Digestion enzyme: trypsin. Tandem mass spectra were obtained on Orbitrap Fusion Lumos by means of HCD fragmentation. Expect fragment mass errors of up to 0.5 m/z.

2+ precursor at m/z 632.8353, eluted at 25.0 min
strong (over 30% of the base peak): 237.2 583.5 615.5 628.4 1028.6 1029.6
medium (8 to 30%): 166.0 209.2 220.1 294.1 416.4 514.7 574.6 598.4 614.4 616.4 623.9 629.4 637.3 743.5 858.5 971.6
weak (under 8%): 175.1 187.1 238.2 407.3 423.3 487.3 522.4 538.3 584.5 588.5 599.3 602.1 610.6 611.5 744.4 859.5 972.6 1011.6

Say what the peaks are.
175.1 y_1; 209.2 a_2; 237.2 b_2; 294.1 b_3; 407.3 b_4; 416.4 y_3; 522.4 b_5; 583.5 y_10²⁺; 611.5 y_5-NH3; 623.9 precursor-H2O²⁺; 628.4 y_5; 629.4 y_5+i; 637.3 b_6; 743.5 y_6; 744.4 y_6+i; 858.5 y_7; 859.5 y_7+i; 971.6 y_8; 972.6 y_8+i; 1011.6 y_9-NH3; 1028.6 y_9; 1029.6 y_9+i

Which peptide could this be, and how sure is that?
1) VHGLDDPDKIR	99%

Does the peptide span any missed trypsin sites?
Cleavage did not occur after K9; the total is 1.